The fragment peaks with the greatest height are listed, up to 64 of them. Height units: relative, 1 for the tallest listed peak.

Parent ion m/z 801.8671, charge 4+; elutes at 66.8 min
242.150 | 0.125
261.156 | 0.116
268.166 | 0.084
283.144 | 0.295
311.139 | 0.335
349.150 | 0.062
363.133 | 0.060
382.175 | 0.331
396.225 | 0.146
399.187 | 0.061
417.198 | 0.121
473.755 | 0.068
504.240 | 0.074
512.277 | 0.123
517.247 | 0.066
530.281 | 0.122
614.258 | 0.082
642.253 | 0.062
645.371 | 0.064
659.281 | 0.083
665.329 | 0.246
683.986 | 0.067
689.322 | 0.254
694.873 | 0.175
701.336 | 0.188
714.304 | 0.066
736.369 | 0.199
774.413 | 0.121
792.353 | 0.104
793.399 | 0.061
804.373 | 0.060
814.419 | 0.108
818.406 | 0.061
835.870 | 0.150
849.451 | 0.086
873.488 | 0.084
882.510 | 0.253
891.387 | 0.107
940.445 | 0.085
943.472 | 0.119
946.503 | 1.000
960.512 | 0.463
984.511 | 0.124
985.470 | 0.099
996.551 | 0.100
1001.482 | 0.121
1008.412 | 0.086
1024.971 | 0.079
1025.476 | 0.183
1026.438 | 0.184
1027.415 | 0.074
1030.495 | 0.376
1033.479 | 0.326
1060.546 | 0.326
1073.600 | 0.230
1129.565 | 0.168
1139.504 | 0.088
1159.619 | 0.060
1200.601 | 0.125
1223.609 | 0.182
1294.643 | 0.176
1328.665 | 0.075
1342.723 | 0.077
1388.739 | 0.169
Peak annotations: y2 (261.156), y4 (504.240), y12++ (714.304), y14++ (792.353), y15++ (835.870), y19++ (1033.479), y19+++ (689.322), b12 (1139.504), y16-NH3++ (891.387), y19-CH4SO++ (1001.482), y19-NH3++ (1024.971), b11-H2O (1008.412), y19-NH3++ 13C (1025.476)
Peptide candidates:
1) GGSTGYDM(ox)AVALPGLQSGVEGDAEM(ox)FKENNK	weak, 60%
2) another sequence or form	weak, 40%
Neutral mass: 3203.439 Da
Looks chimeric with: TISDLISVELRDNK, charge 2, m/z 801.94; its peaks: b4 (417.198), b5 (530.281), y5 (645.371), y6 (774.413), y8 (960.512), y9 (1073.600), b12 (1342.723), y12 (1388.739)

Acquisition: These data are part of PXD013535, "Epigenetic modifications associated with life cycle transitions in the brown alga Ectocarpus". Sampled organism(s): Ectocarpus siliculosus. The peptides result from digestion with trypsin. Instrument: Q Exactive HF-X, HCD.